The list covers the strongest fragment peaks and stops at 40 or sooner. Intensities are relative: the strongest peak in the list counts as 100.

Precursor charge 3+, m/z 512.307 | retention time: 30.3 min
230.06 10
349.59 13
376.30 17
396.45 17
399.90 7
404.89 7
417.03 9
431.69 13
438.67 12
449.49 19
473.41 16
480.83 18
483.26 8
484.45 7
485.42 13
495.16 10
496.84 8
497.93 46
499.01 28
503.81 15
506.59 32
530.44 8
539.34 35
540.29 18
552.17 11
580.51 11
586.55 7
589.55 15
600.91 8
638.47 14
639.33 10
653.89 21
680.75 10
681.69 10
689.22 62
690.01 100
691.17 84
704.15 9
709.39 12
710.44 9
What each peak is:
376.30: y1
539.34: y2
638.47: y3
709.39: y4
449.49: b7(2+)
580.51: b9(2+)
404.89: b6-H2O(2+)
506.59: precursor-H2O(3+)
Leading candidate: (tmt)-GRPQGTAVYK(tmt) (confidence 0.95)
Monoisotopic mass: 1533.9033 Da; Matched intensity: 19%; Bonds covered: 4 of 9; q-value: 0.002; Taxon: Mus musculus; Observed mass: 1533.899 Da; Stretches of unproven order: G1-T6

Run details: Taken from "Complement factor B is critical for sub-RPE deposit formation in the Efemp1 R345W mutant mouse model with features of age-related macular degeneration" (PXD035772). Source organism: Mus musculus. Enzyme used for proteolysis: trypsin. Mass spectrometer Orbitrap Fusion Lumos, fragmentation CID. The fragment scans are low resolution (about ±0.5 m/z).